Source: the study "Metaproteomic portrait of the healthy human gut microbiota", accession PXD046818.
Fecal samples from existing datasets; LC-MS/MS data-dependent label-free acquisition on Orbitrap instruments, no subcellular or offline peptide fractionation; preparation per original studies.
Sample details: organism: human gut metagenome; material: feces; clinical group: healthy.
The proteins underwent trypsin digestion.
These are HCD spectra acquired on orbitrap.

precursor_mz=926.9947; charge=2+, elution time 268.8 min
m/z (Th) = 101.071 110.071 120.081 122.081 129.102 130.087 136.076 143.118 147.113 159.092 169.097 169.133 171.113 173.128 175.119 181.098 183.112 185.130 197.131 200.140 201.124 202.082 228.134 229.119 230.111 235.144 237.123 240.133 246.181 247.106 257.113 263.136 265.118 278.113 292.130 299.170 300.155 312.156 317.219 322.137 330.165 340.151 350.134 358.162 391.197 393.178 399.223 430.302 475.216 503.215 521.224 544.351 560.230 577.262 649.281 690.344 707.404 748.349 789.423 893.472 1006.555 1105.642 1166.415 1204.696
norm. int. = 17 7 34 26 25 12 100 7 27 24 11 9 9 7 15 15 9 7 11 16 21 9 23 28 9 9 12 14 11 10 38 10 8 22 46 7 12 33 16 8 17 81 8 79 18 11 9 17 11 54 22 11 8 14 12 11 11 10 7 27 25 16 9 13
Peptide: [+27.9949]-DLTYQVVLGEYNLAVK, probable, 90%
Mods: formylation on the N-terminus; Elemental formula: C85H133N19O27; Matched intensity: 70%; Backbone bonds with an ion: 12 of 15; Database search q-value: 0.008; Neutral mass: 1851.975 Da
Fragment annotation: {"101.071": "Q immonium", "129.102": "y1-H2O", "130.087": "y1-NH3", "136.076": "Y immonium", "143.118": "int. LG-CO", "147.113": "y1", "171.113": "int. LG", "185.130": "int. LA", "200.140": "int. QV-CO", "228.134": "int. QV", "229.119": "a2", "237.123": "int. TY-CO", "246.181": "y2", "247.106": "int. TY-H2O", "257.113": "b2", "265.118": "int. TY", "278.113": "int. YN", "292.130": "int. YQ", "299.170": "int. NLA", "300.155": "int. LGE", "317.219": "y3", "330.165": "a3", "340.151": "b3-H2O", "350.134": "int. GEY", "358.162": "b3", "391.197": "int. YQV", "393.178": "int. TYQ", "399.223": "int. VLGE", "430.302": "y4", "503.215": "b4-H2O", "521.224": "b4", "649.281": "b5", "707.404": "y6", "748.349": "b6", "893.472": "y8", "1006.555": "y9", "1204.696": "y11"}